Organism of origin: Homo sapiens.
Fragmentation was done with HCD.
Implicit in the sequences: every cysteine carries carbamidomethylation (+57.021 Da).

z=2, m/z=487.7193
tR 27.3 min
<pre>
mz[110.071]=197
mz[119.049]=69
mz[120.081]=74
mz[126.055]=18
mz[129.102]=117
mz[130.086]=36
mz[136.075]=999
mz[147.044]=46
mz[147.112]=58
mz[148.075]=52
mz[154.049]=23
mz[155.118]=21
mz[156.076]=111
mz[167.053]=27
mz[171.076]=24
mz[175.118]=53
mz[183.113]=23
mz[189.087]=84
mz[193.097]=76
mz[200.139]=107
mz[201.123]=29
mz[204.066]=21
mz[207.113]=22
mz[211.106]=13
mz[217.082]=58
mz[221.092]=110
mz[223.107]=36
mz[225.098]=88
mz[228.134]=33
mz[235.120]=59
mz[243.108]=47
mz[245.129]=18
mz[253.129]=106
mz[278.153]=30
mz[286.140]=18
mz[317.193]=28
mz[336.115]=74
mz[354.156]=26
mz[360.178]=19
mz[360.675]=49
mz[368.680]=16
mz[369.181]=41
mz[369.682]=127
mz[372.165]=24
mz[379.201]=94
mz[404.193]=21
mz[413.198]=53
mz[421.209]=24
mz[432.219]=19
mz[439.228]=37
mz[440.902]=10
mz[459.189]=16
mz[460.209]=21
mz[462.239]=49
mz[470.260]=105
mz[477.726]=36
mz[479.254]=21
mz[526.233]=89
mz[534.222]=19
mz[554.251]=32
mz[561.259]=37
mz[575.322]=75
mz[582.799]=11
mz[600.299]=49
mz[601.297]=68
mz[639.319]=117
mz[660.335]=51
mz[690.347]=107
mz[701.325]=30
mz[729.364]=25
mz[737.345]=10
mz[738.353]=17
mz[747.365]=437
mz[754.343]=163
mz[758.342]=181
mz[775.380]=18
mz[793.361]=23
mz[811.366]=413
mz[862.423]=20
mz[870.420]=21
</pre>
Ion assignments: 136.075 = imm Y, 747.365 = y7-CH4SO, 811.366 = y7, 754.343 = y6, 129.102 = y1-H2O, 639.319 = y5, 221.092 = b2, 690.347 = y6-CH4SO, 379.201 = y3, 526.233 = y4, 193.097 = a2, 575.322 = y5-CH4SO, 336.115 = b3, 147.112 = y1, 462.239 = y4-CH4SO, 130.086 = y1-NH3, 278.153 = y2, 793.361 = y7-H2O, 286.140 = internal-GDI
Best match: YGDIM[+15.9949]TMK [very high, 99%]
Modifications: oxidation on M5; Molecular formula: C41H67N9O14S2; Calculated monoisotopic mass: 973.4249 Da; Protein match: Lysozyme g-like protein 2 (LYG2, Q86SG7); Neutral mass: 973.424 Da